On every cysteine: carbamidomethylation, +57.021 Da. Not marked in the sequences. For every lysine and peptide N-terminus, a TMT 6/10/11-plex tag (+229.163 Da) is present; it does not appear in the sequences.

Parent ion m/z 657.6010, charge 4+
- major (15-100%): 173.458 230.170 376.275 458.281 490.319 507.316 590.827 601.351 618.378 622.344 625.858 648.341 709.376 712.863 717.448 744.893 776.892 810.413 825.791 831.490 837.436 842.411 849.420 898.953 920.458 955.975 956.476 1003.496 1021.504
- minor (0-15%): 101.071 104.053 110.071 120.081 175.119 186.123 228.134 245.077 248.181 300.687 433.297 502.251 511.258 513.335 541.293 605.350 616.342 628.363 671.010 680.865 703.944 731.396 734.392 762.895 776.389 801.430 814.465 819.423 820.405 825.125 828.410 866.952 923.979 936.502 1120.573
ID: M(ox)SMKEVDEQMLNVQNK
Probability: 0.75
Lower-ranked matches: MSM(ox)KEVDEQMLNVQNK, probability 0.25
Localization is not certain.
Measured neutral mass: 2626.375 Da
What each peak is (best match): 376.275: y1, 490.319: y2, 618.378: y3, 717.448: y4, 831.490: y5, 541.293: b5(2+), 590.827: b6(2+), 648.341: b7(2+), 712.863: b8(2+), 776.892: b9(2+), 842.411: b10(2+), 898.953: b11(2+), 955.975: b12(2+), 601.351: y3-17, 814.465: y5-17, 228.134: int(LN), 245.077: int(DE), 101.071: immonium Q, 104.053: immonium M, 230.170: cleaved tag, 956.476: b12(2+) 13C

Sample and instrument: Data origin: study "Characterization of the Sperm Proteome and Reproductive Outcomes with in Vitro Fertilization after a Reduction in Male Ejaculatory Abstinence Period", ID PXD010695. The origin of the sample is Homo sapiens. Experimental condition: material: sperm from semen; clinical group: normal. Peptides were produced with trypsin as the protease. The fragmentation method was HCD, and the measurements were made on Orbitrap Fusion.